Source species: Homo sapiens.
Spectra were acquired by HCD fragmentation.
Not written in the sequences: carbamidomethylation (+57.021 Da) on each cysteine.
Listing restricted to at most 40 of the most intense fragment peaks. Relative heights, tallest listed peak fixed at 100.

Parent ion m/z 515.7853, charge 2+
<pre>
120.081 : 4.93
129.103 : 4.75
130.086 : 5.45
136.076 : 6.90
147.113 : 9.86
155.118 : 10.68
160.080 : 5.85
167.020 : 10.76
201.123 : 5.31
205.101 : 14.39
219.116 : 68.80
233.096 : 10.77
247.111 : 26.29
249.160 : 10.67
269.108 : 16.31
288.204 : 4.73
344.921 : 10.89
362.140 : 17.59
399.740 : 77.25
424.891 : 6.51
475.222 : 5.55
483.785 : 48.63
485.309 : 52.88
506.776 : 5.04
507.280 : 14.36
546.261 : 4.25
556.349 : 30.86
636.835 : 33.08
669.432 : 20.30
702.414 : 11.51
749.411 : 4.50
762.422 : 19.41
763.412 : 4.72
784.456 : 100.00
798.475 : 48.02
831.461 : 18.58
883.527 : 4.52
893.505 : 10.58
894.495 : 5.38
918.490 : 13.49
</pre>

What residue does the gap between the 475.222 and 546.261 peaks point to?
A difference of 71.039 is observed; it matches alanine (A), residue mass 71.037.

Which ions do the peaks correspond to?
147.11 y1+ +K
485.31 y4+ +PQL
556.35 y5+ +A
669.43 y6+ +L
784.46 y7+ +D
883.53 y8+ +V
247.11 b2+ +M[Oxidation]V
362.14 b3+ +D
475.22 b4+ +L
546.26 b5+ +A
129.10 y1-H2O+
130.09 y1-NH3+
219.12 a2+
483.79 parent-CH4SO++
506.78 parent-H2O++

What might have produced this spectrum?
M[Oxidation]VDLAPQLK, probability 0.99